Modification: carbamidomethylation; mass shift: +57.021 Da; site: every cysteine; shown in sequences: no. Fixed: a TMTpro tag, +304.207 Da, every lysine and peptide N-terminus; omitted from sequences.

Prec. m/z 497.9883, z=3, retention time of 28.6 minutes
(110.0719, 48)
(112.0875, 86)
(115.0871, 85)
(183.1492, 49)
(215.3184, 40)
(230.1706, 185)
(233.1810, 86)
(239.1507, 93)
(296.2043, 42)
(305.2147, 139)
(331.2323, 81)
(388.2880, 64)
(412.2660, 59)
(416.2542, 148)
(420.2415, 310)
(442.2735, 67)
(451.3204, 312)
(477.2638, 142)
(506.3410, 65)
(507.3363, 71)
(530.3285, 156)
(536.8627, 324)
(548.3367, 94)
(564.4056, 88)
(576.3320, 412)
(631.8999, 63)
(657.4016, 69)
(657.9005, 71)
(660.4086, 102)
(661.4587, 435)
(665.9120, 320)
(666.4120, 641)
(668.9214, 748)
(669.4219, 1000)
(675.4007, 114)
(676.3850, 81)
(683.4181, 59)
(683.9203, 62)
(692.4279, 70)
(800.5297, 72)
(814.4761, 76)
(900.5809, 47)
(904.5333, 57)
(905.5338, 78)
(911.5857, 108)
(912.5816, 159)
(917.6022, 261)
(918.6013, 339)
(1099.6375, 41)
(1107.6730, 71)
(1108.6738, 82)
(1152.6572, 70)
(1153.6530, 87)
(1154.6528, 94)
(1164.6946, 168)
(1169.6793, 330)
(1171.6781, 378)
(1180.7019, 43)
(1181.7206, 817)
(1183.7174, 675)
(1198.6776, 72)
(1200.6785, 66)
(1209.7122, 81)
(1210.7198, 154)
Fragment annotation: 451.32 -> y(1) | 564.41 -> y(2) | 661.46 -> y(3) | 331.23 -> y(3)^2 | 536.86 -> y(7)^2 | 420.24 -> b(1) | 477.26 -> b(2) | 576.33 -> b(3) | 675.40 -> b(4) | 416.25 -> b(5)^2 | 800.53 -> y(4)-17 | 814.48 -> b(5)-17 | 548.34 -> a(3) | 412.27 -> internal GVVR | 112.09 -> immonium R-17 | 305.21 -> whole tag
Assignment: DGVVRPLK 99%
Calculated monoisotopic mass: 1490.9430 Da
Error: +0.1 ppm
From protein: Fatty acid synthase (FASN, P49327)

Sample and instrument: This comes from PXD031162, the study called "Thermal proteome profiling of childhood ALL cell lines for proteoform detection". The sample derives from Homo sapiens. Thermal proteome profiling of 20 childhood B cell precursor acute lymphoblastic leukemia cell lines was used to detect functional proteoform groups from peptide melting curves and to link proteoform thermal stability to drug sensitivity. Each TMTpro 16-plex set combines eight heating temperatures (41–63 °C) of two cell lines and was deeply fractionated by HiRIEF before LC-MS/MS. Sample details: material: cells; health: childhood B cell precursor acute lymphoblastic leukemia; extract: soluble protein after heat treatment; fraction: 57. Protease for the digest: trypsin. Fragmentation: HCD; instrument: Q Exactive HF.